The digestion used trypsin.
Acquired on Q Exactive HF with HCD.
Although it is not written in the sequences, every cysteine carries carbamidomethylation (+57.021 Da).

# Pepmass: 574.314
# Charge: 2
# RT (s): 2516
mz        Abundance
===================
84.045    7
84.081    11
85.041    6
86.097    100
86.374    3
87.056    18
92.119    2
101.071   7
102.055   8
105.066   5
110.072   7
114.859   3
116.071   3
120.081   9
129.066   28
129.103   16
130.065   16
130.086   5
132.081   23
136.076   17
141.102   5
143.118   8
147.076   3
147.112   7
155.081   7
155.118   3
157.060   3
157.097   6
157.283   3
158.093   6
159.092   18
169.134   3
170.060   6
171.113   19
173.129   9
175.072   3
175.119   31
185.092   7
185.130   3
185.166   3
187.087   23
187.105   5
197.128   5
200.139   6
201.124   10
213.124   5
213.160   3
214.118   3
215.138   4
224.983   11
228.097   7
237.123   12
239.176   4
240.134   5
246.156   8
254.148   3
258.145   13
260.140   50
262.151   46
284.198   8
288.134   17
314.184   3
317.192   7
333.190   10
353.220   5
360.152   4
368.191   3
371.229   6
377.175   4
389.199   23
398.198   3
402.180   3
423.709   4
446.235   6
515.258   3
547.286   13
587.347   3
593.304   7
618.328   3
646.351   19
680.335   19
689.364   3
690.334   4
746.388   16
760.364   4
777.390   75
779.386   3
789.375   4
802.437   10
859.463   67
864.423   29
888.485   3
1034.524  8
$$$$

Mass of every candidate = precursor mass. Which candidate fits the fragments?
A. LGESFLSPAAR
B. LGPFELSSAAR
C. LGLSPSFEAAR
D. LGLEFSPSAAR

Choice C, LGLSPSFEAAR. Matched b and y ions: 5 for A, 5 for B, 13 for C and 8 for D.

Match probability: 90%
Fragment matches:
84.045	imm. E-H2O
86.097	imm. L/I
102.055	imm. E
120.081	imm. F
143.118	a2
158.093	y1-NH3
171.113	b2
175.119	y1
240.134	internal-GLS-H2O
246.156	y2
258.145	internal-GLS
284.198	b3
317.192	y3
353.220	b4-H2O
371.229	b4
389.199	y7++
423.709	y8-H2O++
446.235	y4
593.304	y5
680.335	y6
760.364	y7-NH3
777.390	y7
864.423	y8
1034.524	y10
Probably mixed in: TWGGVVGIDSR, charge 2, m/z 573.80; its peaks: y2 262.151, b2 288.134, y3 377.175, b4 402.180, y5 547.286, y6 646.351, y8 802.437, y9 859.463